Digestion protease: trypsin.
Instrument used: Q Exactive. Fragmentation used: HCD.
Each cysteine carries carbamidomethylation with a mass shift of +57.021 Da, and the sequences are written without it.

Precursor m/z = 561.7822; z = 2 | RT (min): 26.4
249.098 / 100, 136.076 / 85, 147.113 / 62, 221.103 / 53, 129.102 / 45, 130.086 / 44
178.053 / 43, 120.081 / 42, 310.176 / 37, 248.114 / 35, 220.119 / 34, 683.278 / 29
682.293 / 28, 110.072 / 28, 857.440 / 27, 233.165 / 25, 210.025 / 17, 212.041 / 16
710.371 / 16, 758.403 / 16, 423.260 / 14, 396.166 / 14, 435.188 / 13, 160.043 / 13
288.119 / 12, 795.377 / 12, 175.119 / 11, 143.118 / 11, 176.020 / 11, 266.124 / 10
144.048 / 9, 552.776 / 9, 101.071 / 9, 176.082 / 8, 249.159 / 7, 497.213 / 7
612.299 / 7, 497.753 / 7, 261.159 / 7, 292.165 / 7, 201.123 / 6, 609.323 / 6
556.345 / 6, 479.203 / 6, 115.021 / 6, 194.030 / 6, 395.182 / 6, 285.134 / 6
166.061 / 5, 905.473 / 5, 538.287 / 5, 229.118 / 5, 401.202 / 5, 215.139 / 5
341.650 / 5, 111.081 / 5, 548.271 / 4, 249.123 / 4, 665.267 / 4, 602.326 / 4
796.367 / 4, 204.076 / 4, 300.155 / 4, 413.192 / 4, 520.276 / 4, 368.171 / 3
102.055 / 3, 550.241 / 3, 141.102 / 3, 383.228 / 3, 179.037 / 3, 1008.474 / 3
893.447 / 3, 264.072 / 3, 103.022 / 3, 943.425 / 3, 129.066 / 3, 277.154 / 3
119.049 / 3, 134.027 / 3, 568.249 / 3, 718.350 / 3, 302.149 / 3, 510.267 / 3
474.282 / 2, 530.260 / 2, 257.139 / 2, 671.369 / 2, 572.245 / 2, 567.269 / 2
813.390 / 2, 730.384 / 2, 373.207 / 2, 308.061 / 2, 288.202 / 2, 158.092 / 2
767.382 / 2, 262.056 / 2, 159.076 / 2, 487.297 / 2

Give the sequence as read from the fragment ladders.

Charge 2+ and m/z 561.7822 put the neutral mass of the precursor at 1121.550 Da.

The y series goes from the C-terminus, and its starting value is water plus a proton (19.018):
y1 147.113: +128.095 = K
y2 310.176: +163.063 = Y
y3 423.260: +113.084 = L/I
y4 538.287: +115.027 = D
y5 609.323: +71.036 = A
y6 710.371: +101.048 = T
y7 857.440: +147.069 = F
Difference between MH+ and the last y ion: 265.12 = a gap, perhaps H + Q

The b series is read from the N-terminus and starts from a proton (1.007):
b2 266.124: +265.117 = a gap, perhaps H + Q
b3 413.192: +147.068 = F
b(n) 813.390: +400.198 = a gap (residues unknown)
From: last b ion; to: whole peptide (MH+ - H2O); difference: 291.16 = a gap, perhaps K + Y

Combined: [265.117 Da]FTADLYK. These steps give only the mass of each gap. L is written for L/I.

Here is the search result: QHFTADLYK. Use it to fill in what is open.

QH accounts for the 265.117 gap (calc. 265.117).
Its calculated mass is 1121.551 Da, and the precursor gives 1121.550.

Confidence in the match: confident
Annotated peaks:
101.071 a1+
110.072 imm. H
120.081 imm. F
129.102 y1-H2O+
130.086 y1-NH3+
136.076 imm. Y
147.113 y1+
201.123 DL-CO internal
229.118 DL internal
248.114 b2-H2O+
249.098 b2-NH3+
249.123 FT internal
249.159 LY-CO internal
257.139 HF-CO internal
266.124 b2+
277.154 LY internal
285.134 HF internal
288.119 TAD internal
292.165 y2-H2O+
300.155 ADL internal
310.176 y2+
341.650 b6-H2O++
395.182 b3-H2O+
396.166 b3-NH3+
401.202 TADL internal
413.192 b3+
423.260 y3+
435.188 FTAD internal
497.213 b4-NH3+
497.753 y8++
520.276 y4-H2O+
538.287 y4+
552.776 precursor-H2O++
567.269 b5-H2O+
568.249 b5-NH3+
609.323 y5+
682.293 b6-H2O+
683.278 b6-NH3+
710.371 y6+
795.377 b7-H2O+
796.367 b7-NH3+
813.390 b7+
857.440 y7+